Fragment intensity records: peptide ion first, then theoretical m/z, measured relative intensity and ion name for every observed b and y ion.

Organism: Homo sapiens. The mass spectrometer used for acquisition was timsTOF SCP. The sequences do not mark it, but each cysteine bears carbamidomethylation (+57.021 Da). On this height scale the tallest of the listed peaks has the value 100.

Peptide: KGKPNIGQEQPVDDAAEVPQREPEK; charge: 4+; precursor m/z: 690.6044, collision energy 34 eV
moz=502.251 rel_int=29 label=y4
moz=540.793 rel_int=98 label=b10 2+
moz=742.355 rel_int=84 label=y13 2+
moz=840.415 rel_int=100 label=y15 2+
moz=883.463 rel_int=78 label=y7
moz=938.974 rel_int=59 label=b18 2+
moz=952.521 rel_int=69 label=b9
moz=968.966 rel_int=53 label=y17 2+
moz=1080.580 rel_int=42 label=b10

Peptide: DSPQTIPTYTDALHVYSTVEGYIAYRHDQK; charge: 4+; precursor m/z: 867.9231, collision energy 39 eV
moz=275.171 rel_int=62 label=y2
moz=428.178 rel_int=52 label=b4
moz=527.257 rel_int=77 label=y4
moz=529.225 rel_int=41 label=b5
moz=642.309 rel_int=45 label=b6
moz=915.444 rel_int=61 label=y15 2+
moz=917.459 rel_int=43 label=y7
moz=1033.508 rel_int=20 label=y17 2+
moz=1125.569 rel_int=100 label=y19 2+

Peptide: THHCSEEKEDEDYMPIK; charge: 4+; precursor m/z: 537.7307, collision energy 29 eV
moz=239.114 rel_int=75 label=b2
moz=260.197 rel_int=45 label=y2
moz=312.121 rel_int=100 label=b5 2+
moz=357.250 rel_int=54 label=y3
moz=376.173 rel_int=85 label=b3
moz=441.164 rel_int=82 label=b7 2+
moz=488.290 rel_int=55 label=y4
moz=536.203 rel_int=44 label=b4
moz=623.235 rel_int=63 label=b5
moz=627.246 rel_int=72 label=b10 2+
moz=651.353 rel_int=26 label=y5
moz=749.281 rel_int=86 label=b12 2+
moz=752.278 rel_int=38 label=b6
moz=766.380 rel_int=45 label=y6
moz=881.321 rel_int=39 label=b7
moz=1010.450 rel_int=75 label=y8
moz=1139.493 rel_int=11 label=y9

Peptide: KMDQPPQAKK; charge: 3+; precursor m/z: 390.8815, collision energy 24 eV
moz=260.143 rel_int=59 label=b2
moz=346.245 rel_int=65 label=y3
moz=375.170 rel_int=60 label=b3
moz=456.251 rel_int=65 label=y8 2+
moz=474.303 rel_int=83 label=y4
moz=503.228 rel_int=100 label=b4
moz=571.356 rel_int=84 label=y5
moz=600.281 rel_int=31 label=b5
moz=668.409 rel_int=35 label=y6

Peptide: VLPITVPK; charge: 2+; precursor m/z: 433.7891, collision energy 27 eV
moz=244.166 rel_int=41 label=y2
moz=343.234 rel_int=44 label=y3
moz=444.282 rel_int=50 label=y4
moz=524.344 rel_int=32 label=b5
moz=557.366 rel_int=69 label=y5
moz=623.413 rel_int=31 label=b6
moz=654.419 rel_int=100 label=y6
moz=767.503 rel_int=37 label=y7

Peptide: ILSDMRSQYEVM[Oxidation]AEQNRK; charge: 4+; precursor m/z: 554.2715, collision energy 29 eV
moz=227.175 rel_int=64 label=b2
moz=373.201 rel_int=68 label=y6 2+
moz=417.257 rel_int=65 label=y3
moz=429.234 rel_int=100 label=b4
moz=446.719 rel_int=89 label=y7 2+
moz=545.315 rel_int=64 label=y4
moz=642.306 rel_int=77 label=y10 2+
moz=674.358 rel_int=70 label=y5
moz=716.376 rel_int=74 label=b6
moz=745.395 rel_int=50 label=y6
moz=892.431 rel_int=45 label=y7
moz=893.422 rel_int=18 label=y14 2+
moz=994.452 rel_int=52 label=y16 2+

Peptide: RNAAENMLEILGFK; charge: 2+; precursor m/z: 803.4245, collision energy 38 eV
moz=294.181 rel_int=100 label=y2
moz=351.203 rel_int=43 label=y3
moz=413.226 rel_int=43 label=b4
moz=464.287 rel_int=49 label=y4
moz=577.371 rel_int=46 label=y5
moz=706.413 rel_int=32 label=y6
moz=787.352 rel_int=51 label=b7
moz=900.436 rel_int=47 label=b8
moz=950.538 rel_int=6 label=y8
moz=1029.478 rel_int=34 label=b9
moz=1312.668 rel_int=41 label=b12
moz=1459.736 rel_int=34 label=b13

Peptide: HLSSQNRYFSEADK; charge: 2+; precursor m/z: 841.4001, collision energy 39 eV
moz=251.150 rel_int=82 label=b2
moz=262.140 rel_int=98 label=y2
moz=333.177 rel_int=80 label=y3
moz=462.219 rel_int=61 label=y4
moz=549.251 rel_int=43 label=y5
moz=553.273 rel_int=65 label=b5
moz=696.320 rel_int=18 label=y6
moz=823.417 rel_int=46 label=b7
moz=859.383 rel_int=100 label=y7
moz=986.480 rel_int=50 label=b8
moz=1220.581 rel_int=76 label=b10
moz=1344.618 rel_int=37 label=y11
moz=1431.650 rel_int=28 label=y12

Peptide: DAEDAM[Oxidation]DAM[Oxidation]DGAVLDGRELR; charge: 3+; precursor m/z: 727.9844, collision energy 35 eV
moz=288.203 rel_int=59 label=y2
moz=316.114 rel_int=36 label=b3
moz=417.246 rel_int=19 label=y3
moz=429.743 rel_int=52 label=y7 2+
moz=431.141 rel_int=53 label=b4
moz=502.178 rel_int=53 label=b5
moz=543.307 rel_int=44 label=y10 2+
moz=600.820 rel_int=41 label=y11 2+
moz=630.368 rel_int=82 label=y5
moz=649.213 rel_int=36 label=b6
moz=674.338 rel_int=26 label=y12 2+
moz=709.856 rel_int=56 label=y13 2+
moz=745.395 rel_int=45 label=y6
moz=764.240 rel_int=43 label=b7
moz=767.370 rel_int=100 label=y14 2+
moz=840.888 rel_int=56 label=y15 2+
moz=858.479 rel_int=71 label=y7
moz=876.406 rel_int=20 label=y16 2+
moz=933.920 rel_int=71 label=y17 2+
moz=957.548 rel_int=13 label=y8
moz=998.441 rel_int=59 label=y18 2+

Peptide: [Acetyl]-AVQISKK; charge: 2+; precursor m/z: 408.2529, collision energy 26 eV
moz=275.208 rel_int=19 label=y2
moz=341.182 rel_int=58 label=b3
moz=362.240 rel_int=62 label=y3
moz=454.266 rel_int=8 label=b4
moz=475.324 rel_int=60 label=y4
moz=603.382 rel_int=100 label=y5
moz=702.451 rel_int=48 label=y6

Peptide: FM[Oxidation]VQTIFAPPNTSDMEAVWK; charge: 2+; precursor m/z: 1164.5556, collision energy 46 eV
moz=333.192 rel_int=35 label=y2
moz=394.180 rel_int=88 label=b3
moz=432.261 rel_int=82 label=y3
moz=503.298 rel_int=60 label=y4
moz=522.238 rel_int=58 label=b4
moz=623.286 rel_int=95 label=b5
moz=632.340 rel_int=38 label=y5
moz=736.370 rel_int=100 label=b6
moz=763.381 rel_int=34 label=y6
moz=883.438 rel_int=93 label=b7
moz=954.475 rel_int=71 label=b8
moz=1051.528 rel_int=56 label=b9
moz=1374.636 rel_int=52 label=y12